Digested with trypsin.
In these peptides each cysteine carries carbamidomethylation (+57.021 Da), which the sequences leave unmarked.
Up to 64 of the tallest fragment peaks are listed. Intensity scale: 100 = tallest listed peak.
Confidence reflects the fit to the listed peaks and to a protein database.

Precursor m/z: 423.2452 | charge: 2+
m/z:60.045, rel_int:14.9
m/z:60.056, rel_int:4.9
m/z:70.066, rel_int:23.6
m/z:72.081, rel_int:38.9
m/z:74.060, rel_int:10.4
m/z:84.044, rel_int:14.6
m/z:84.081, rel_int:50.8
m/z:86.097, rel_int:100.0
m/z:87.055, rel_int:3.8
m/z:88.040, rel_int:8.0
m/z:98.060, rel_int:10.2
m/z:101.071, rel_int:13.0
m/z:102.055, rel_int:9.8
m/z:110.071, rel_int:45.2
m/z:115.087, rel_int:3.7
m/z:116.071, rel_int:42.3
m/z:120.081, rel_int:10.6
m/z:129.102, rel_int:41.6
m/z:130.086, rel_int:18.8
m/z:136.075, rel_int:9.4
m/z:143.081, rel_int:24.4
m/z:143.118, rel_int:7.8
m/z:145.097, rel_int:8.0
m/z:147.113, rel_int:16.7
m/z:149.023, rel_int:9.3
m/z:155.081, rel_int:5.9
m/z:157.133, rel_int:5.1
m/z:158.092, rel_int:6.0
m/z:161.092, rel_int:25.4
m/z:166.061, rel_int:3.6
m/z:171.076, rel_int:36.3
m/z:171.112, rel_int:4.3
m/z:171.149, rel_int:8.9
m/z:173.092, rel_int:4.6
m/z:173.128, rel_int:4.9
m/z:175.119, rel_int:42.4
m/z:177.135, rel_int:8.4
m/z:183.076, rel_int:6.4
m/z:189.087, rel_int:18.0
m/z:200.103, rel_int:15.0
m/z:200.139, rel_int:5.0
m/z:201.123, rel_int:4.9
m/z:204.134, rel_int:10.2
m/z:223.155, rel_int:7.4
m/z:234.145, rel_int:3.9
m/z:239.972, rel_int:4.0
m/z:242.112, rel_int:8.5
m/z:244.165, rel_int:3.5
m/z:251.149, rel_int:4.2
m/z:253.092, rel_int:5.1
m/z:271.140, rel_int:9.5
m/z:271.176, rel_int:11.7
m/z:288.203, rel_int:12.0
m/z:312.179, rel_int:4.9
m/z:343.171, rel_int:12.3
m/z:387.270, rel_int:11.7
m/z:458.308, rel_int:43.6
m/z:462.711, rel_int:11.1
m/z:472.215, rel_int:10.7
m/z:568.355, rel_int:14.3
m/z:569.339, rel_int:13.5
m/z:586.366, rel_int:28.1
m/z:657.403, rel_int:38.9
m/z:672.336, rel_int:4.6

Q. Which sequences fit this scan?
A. {"STAQAVLR": "high, 99%"}

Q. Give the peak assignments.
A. 175.119: y1; 288.203: y2; 387.270: y3; 458.308: y4; 586.366: y5; 657.403: y6; 189.087: b2; 158.092: y1-NH3; 271.176: y2-NH3; 569.339: y5-NH3; 171.076: b2-H2O; 242.112: b3-H2O; 60.045: a1; 161.092: a2; 143.118: int. AV-CO; 145.097: int. TA-CO; 155.081: int. TA-H2O; 171.112: int. AV; 173.092: int. TA; 200.103: int. AQ; 271.140: int. AQA; 72.081: imm V; 74.060: imm T; 84.044: imm Q-NH3; 86.097: imm L/I; 101.071: imm Q

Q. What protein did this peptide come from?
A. Putative sperm nuclear basic protein PL-I isoform PLIb (A0A3Q0KTJ0), residues 103 to 110; number of other genes with the same peptide: 1.